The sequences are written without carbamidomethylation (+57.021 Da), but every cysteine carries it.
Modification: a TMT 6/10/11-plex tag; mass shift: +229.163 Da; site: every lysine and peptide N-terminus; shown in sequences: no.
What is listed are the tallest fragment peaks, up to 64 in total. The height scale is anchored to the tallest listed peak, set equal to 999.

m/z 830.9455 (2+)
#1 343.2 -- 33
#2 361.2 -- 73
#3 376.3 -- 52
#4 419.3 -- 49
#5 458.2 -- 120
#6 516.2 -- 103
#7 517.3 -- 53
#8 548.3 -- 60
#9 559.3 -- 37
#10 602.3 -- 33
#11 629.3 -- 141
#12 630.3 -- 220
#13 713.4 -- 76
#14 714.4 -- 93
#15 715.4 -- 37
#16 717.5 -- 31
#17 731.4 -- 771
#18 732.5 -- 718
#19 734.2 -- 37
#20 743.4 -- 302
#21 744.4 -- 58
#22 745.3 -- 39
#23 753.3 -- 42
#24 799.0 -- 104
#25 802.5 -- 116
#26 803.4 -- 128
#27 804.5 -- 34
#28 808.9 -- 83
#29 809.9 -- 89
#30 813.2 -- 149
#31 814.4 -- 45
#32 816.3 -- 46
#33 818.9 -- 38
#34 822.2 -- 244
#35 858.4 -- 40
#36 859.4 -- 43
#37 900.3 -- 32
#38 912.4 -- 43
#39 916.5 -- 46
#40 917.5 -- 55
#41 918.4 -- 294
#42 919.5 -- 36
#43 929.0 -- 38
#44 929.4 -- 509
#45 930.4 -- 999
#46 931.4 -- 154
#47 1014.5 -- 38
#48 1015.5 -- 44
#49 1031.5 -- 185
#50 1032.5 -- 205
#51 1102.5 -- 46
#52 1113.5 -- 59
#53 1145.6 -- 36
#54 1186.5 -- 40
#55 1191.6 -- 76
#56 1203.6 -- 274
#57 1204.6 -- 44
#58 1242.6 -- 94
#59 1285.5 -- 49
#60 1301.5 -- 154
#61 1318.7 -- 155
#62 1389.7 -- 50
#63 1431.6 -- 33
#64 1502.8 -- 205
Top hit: IDTALPSGEEFPR
Confidence: 99%
Theoretical neutral mass: 1659.8671 Da
Mass error: +5.6 ppm
Explained intensity: 33%
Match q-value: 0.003
Species: Escherichia coli
Peptide ends: one end was not made by the enzyme
Fragment annotation:
#1 343.2 -- 33 b1
#2 361.2 -- 73 n/a
#3 376.3 -- 52 n/a
#4 419.3 -- 49 y3
#5 458.2 -- 120 b2
#6 516.2 -- 103 y9++
#7 517.3 -- 53 n/a
#8 548.3 -- 60 y4
#9 559.3 -- 37 b3
#10 602.3 -- 33 n/a
#11 629.3 -- 141 n/a
#12 630.3 -- 220 b4
#13 713.4 -- 76 n/a
#14 714.4 -- 93 n/a
#15 715.4 -- 37 n/a
#16 717.5 -- 31 n/a
#17 731.4 -- 771 n/a
#18 732.5 -- 718 n/a
#19 734.2 -- 37 y6
#20 743.4 -- 302 b5
#21 744.4 -- 58 b5 isotope
#22 745.3 -- 39 n/a
#23 753.3 -- 42 n/a
#24 799.0 -- 104 n/a
#25 802.5 -- 116 n/a
#26 803.4 -- 128 n/a
#27 804.5 -- 34 n/a
#28 808.9 -- 83 n/a
#29 809.9 -- 89 n/a
#30 813.2 -- 149 n/a
#31 814.4 -- 45 n/a
#32 816.3 -- 46 n/a
#33 818.9 -- 38 n/a
#34 822.2 -- 244 prec-H2O++
#35 858.4 -- 40 n/a
#36 859.4 -- 43 n/a
#37 900.3 -- 32 y8-H2O
#38 912.4 -- 43 n/a
#39 916.5 -- 46 n/a
#40 917.5 -- 55 n/a
#41 918.4 -- 294 y8
#42 919.5 -- 36 y8 isotope
#43 929.0 -- 38 n/a
#44 929.4 -- 509 n/a
#45 930.4 -- 999 n/a
#46 931.4 -- 154 n/a
#47 1014.5 -- 38 y9-NH3
#48 1015.5 -- 44 n/a
#49 1031.5 -- 185 y9
#50 1032.5 -- 205 n/a
#51 1102.5 -- 46 y10
#52 1113.5 -- 59 b9
#53 1145.6 -- 36 n/a
#54 1186.5 -- 40 y11-NH3
#55 1191.6 -- 76 n/a
#56 1203.6 -- 274 y11
#57 1204.6 -- 44 y11 isotope
#58 1242.6 -- 94 b10
#59 1285.5 -- 49 n/a
#60 1301.5 -- 154 y12-NH3
#61 1318.7 -- 155 y12
#62 1389.7 -- 50 b11
#63 1431.6 -- 33 n/a
#64 1502.8 -- 205 n/a

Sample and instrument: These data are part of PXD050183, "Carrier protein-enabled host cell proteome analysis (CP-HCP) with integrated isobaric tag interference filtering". Species of origin: Escherichia coli. Sample details: strain: DH5-alpha; material: cell lysate digest; medium: LB broth. Digestion protease: trypsin. Run on Orbitrap Fusion, fragmented with CID. Low-resolution MS/MS; allow 0.5 m/z on fragment masses.